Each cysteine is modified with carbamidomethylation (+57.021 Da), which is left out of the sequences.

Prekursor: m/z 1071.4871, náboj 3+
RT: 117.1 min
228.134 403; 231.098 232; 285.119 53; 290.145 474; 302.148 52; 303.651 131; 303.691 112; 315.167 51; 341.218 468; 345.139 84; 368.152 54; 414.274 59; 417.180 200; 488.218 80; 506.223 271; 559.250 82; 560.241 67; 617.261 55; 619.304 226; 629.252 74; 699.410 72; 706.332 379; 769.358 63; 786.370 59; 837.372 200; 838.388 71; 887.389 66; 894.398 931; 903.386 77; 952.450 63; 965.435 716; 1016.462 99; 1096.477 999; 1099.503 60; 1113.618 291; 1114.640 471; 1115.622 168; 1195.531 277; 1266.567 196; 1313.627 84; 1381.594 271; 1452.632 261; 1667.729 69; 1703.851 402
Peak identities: 290.145 (y2), 506.223 (y4), 619.304 (y5), 706.332 (y6), 837.372 (y7), 894.398 (y8), 965.435 (y9), 1096.477 (y10), 1195.531 (y11), 1266.567 (y12), 1381.594 (y13), 1452.632 (y14), 1667.729 (y16), 231.098 (b2), 345.139 (b3), 903.386 (b9), 1016.462 (b10), 488.218 (y4-H2O), 629.252 (b6-NH3), 1313.627 (b13-NH3), 228.134 (int LN), 302.148 (int PGF), 315.167 (int NTV), 417.180 (int DAVM), 559.250 (int PGFDAA)
ID: TENPGFDAALNTVQSSQADAVMAGMSITDDR (confident, 99%)
Modifications: none; Formula: C131H210N38O52S2; Matched intensity: 71%; Bonds covered: 17 of 30; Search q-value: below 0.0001; Protein match: ABC transporter substrate-binding protein/permease (IGS65_004085, A0AAX1K5A2); Protein positions: 316-346; Residues whose order the peaks leave open: T1-E2, P4-A9, N11-S15, S16-Q17, T28-D29, D30-R31

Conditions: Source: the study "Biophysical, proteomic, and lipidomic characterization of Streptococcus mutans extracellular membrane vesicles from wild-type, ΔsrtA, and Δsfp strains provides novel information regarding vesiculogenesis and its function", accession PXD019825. Sample origin: Streptococcus mutans serotype C. Experimental condition: material: cytoplasmic membrane; medium: Terleckyj defined medium; genotype: wild type. The proteins were cleaved with trypsin. Spectra were acquired on Q Exactive HF.